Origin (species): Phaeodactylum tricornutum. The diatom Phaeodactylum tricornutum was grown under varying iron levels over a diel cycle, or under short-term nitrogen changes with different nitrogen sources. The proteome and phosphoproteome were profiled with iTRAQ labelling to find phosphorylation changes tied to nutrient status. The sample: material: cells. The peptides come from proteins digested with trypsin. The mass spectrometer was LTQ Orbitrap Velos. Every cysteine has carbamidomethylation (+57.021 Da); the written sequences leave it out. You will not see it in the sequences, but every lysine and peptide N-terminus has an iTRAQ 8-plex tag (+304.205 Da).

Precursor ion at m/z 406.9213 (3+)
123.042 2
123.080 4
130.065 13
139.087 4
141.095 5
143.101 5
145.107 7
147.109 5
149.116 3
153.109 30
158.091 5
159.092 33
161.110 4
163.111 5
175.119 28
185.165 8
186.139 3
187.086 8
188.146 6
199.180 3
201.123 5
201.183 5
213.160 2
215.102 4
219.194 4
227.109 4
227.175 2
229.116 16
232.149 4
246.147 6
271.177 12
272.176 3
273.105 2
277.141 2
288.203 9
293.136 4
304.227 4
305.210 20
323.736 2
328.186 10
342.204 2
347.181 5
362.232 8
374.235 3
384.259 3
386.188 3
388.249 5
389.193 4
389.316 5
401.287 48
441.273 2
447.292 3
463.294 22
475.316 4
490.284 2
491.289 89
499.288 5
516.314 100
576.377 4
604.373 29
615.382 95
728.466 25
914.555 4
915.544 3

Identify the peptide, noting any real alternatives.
{"WIVDLIR": "99%"}

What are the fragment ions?
158.091 = y1-NH3, 159.092 = immonium W, 175.119 = y1, 185.165 = int. IV-CO, 199.180 = int. LI-CO, 201.123 = int. DL-CO, 213.160 = int. IV, 215.102 = int. VD, 227.175 = int. LI, 229.116 = int. DL, 271.177 = y2-NH3, 288.203 = y2, 305.210 = tag ion, 328.186 = int. IVD, 342.204 = int. DLI, 384.259 = y3-NH3, 401.287 = y3, 441.273 = int. IVDL, 463.294 = a1, 491.289 = b1, 499.288 = y4-NH3, 516.314 = y4, 576.377 = a2, 604.373 = b2, 615.382 = y5, 728.466 = y6